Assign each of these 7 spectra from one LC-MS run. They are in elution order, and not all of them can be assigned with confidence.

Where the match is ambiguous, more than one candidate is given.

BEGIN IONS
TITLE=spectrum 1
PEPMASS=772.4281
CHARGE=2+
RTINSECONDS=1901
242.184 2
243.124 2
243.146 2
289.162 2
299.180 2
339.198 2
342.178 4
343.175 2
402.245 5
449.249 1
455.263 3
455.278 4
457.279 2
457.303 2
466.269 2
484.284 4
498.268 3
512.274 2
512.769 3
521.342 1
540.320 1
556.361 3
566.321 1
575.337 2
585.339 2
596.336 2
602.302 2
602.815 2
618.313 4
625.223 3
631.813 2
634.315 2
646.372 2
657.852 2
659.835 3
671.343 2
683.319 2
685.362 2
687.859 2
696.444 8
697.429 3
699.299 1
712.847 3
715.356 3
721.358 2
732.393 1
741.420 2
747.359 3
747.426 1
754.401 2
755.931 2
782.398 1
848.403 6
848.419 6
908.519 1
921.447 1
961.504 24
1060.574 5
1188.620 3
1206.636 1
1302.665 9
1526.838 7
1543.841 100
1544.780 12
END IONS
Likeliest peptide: LKNQVITETDLNR
P(correct): 0.99
PTMs: none | Calculated monoisotopic mass: 1542.8366 Da | Explained intensity: 63%
Fragment annotation:
289.162 y2
402.245 y3
618.313 y5
747.359 y6
848.403 y7
961.504 y8
1060.574 y9
1188.620 y10
1302.665 y11
242.184 b2
484.284 b4
696.444 b6
685.362 b12²⁺
339.198 b3-NH3
466.269 b4-H2O
566.321 b5-NH3
908.519 b8-H2O
455.263 b8-NH3²⁺
1543.841 prec
342.178 internal-NQV

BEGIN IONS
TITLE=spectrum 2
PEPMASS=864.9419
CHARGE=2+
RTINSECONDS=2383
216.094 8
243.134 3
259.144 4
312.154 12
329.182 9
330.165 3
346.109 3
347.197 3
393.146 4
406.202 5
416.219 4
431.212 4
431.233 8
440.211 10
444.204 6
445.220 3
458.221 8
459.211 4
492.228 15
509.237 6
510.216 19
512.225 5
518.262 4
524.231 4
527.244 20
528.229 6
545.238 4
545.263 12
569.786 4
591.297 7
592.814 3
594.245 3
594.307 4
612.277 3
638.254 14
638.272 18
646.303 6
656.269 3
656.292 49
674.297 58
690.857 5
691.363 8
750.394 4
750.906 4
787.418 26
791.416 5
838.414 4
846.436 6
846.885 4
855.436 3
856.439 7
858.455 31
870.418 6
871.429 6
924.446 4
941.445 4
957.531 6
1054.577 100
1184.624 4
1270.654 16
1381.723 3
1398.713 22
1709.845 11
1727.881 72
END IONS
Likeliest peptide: no reliable match
Several fragments fit a peptide of similar m/z: ETVQSEPVAPVVSEEK (2+), giving b3 330.165, b4 458.221, y4 492.228, y5 591.297, b6 674.297, y7 787.418, y8 858.455, b8 870.418, y9 957.531, y10 1054.577, y12 1270.654, y13 1398.713

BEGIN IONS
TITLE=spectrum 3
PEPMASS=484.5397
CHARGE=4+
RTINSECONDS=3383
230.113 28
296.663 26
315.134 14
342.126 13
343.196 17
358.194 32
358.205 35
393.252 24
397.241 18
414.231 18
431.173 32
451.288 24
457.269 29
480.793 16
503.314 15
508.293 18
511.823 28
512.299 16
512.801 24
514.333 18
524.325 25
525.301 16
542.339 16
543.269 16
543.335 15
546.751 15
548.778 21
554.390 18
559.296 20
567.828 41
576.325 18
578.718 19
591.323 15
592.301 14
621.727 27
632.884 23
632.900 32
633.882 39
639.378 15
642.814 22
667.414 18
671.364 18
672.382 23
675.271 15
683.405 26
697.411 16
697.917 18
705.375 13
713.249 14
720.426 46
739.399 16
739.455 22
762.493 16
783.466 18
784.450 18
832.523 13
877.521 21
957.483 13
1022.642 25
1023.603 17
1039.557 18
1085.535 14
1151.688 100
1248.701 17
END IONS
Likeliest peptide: KALQTELEGLLRPKPNK
P(correct): 0.90
PTMs: none | Calculated monoisotopic mass: 1934.1313 Da | Explained intensity: 33%
Fragment annotation:
358.205 y3
739.455 y6
1022.642 y9
511.823 y9²⁺
1151.688 y10
632.884 y11²⁺
697.411 y12²⁺
542.339 b5
671.364 b6
784.450 b7
503.314 y9-NH3²⁺
567.828 y10-NH3²⁺
524.325 b5-H2O
525.301 b5-NH3
514.333 a5
343.196 internal-LQT
414.231 internal-ALQT
697.917 y12²⁺ iso1

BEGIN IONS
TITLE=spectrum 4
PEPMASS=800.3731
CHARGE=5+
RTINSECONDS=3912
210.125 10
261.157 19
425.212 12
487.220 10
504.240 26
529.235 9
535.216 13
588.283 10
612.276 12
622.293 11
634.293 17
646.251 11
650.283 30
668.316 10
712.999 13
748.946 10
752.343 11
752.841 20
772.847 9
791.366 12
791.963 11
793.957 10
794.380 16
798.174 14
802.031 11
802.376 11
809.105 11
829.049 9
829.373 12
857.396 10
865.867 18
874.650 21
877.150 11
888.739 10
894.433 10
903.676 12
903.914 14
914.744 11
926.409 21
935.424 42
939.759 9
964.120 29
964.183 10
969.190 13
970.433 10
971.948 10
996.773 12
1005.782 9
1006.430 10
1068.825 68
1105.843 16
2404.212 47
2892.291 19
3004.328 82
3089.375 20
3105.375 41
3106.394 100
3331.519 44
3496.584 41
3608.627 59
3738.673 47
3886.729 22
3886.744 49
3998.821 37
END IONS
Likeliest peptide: LFENYQVVDLNTETKENETHC(+57.02)TGAFFYDKNENK
P(correct): 0.90
PTMs: carbamidomethylation on C21 | Calculated monoisotopic mass: 3996.8112 Da | Explained intensity: 21%
Fragment annotation:
865.867 y14²⁺
926.409 y23³⁺
964.120 y24³⁺
3331.519 y28
261.157 b2
504.240 b4
894.433 b7
802.376 b20³⁺
3608.627 b30
487.220 b4-NH3
650.283 b5-NH3
535.216 internal-ENYQ

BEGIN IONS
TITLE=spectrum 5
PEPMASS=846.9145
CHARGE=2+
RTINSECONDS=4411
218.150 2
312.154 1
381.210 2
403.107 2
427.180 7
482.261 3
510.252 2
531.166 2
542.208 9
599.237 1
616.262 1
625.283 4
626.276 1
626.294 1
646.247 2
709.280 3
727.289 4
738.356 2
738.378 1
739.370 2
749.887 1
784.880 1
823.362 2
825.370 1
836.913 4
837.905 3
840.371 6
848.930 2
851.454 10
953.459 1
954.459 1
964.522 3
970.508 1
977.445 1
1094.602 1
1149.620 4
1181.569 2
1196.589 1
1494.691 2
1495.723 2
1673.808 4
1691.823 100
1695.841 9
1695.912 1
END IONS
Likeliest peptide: unidentified

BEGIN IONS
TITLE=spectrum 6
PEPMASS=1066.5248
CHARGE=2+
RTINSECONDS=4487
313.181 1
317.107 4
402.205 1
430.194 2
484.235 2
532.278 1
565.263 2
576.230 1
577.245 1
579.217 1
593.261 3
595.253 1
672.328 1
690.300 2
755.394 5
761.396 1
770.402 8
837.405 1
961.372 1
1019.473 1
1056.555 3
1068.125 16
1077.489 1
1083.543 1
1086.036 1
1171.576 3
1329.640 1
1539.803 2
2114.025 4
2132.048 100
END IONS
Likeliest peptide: no peptide assigned

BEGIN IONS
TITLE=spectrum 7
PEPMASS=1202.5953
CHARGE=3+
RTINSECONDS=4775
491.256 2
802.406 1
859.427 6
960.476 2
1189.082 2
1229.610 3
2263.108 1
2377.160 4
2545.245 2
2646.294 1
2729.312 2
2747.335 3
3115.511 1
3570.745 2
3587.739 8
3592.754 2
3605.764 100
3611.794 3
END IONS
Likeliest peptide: GKPFGTTALVSMSGYVFELYNNPATTGPDVTTGGR
P(correct): 0.60
Fragment annotation:
491.256 y5
802.406 y8
859.427 y9
960.476 y10
1229.610 y13
2263.108 b21
2377.160 b22
1189.082 b22²⁺
2545.245 b24
2646.294 b25
2747.335 b26
3115.511 b30
2729.312 b26-H2O
3605.764 prec

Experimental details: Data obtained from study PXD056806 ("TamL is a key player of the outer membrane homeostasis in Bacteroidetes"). Derived from Flavobacterium johnsoniae. Outer membrane or OMV proteins digested by FASP with trypsin; nanoLC (C18 Aurora 25 cm, 60 min gradient) on timsTOF Pro with DDA-PASEF. The sample: medium: CYE medium. Cleaved with trypsin. The mass spectrometer was timsTOF Pro.